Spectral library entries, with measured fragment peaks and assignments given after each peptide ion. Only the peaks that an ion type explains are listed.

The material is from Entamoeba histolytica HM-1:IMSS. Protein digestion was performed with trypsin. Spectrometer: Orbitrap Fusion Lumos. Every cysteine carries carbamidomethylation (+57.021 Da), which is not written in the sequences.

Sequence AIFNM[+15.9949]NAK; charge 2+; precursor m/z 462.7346
120.081 38 immonium F
129.102 17 y1-H2O
130.086 5 y1-NH3
147.113 11 y1
157.133 100 a2
185.128 18 b2
262.086 3 int(NM[+15.9949])
262.118 5 int(FN)
332.193 6 b3
370.673 5 y6^2
415.230 4 y4-CH4SO
479.228 8 y4
529.272 8 y5-CH4SO
576.244 4 b5-NH3
593.271 19 b5
676.340 40 y6-CH4SO
723.317 3 y6-NH3
740.338 43 y6
P(correct): 0.99

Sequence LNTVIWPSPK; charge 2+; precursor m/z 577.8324
129.102 66 y1-H2O
130.086 32 y1-NH3
147.113 63 y1
200.139 20 a2
211.108 22 b2-NH3
228.134 62 b2
244.166 49 y2
311.171 30 b3-H2O
329.182 27 b3
410.240 34 b4-H2O
428.250 100 b4
614.329 66 y5
727.413 78 b6
826.482 34 y7
927.529 51 y8
P(correct): 0.99